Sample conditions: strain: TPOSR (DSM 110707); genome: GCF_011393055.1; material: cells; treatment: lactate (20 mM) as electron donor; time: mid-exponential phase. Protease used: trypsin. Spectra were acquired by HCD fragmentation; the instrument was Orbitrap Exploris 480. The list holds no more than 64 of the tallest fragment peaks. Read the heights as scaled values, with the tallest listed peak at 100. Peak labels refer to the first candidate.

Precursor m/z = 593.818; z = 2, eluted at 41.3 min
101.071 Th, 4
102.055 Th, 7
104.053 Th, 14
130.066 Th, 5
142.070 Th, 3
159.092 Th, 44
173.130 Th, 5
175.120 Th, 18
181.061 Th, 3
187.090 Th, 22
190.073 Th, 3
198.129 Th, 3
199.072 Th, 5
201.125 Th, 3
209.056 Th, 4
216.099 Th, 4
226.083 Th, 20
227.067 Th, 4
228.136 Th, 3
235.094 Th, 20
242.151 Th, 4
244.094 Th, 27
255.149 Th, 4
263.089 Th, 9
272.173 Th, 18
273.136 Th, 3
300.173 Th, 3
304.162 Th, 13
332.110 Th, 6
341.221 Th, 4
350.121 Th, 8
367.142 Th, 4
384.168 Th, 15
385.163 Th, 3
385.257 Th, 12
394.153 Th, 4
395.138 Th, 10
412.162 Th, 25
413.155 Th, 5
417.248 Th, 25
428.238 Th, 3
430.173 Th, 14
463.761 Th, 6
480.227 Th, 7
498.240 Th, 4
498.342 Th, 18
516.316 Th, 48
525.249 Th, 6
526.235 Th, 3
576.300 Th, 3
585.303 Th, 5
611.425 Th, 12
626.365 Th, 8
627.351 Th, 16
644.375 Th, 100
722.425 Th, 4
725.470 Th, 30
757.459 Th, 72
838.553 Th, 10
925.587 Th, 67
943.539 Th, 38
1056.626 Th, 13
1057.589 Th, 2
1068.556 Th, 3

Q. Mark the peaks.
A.
101.071,Imm-Q
102.055,a1
159.092,Imm-W
175.120,y1
216.099,a2
226.083,b2-H2O
227.067,b2-NH3
228.136,internal QV
242.151,internal LQ
244.094,b2
300.173,internal WL
304.162,y2
341.221,internal LQV
412.162,b3-H2O
417.248,y3
430.173,b3
463.761,y7-NH3++
516.316,y4
525.249,b4-H2O
526.235,b4-NH3
585.303,prec-NH3++
626.365,y5-H2O
627.351,y5-NH3
644.375,y5
757.459,y6
943.539,y7
1057.589,y8

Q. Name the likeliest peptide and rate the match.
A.
  ENWLQVLER, probability 99%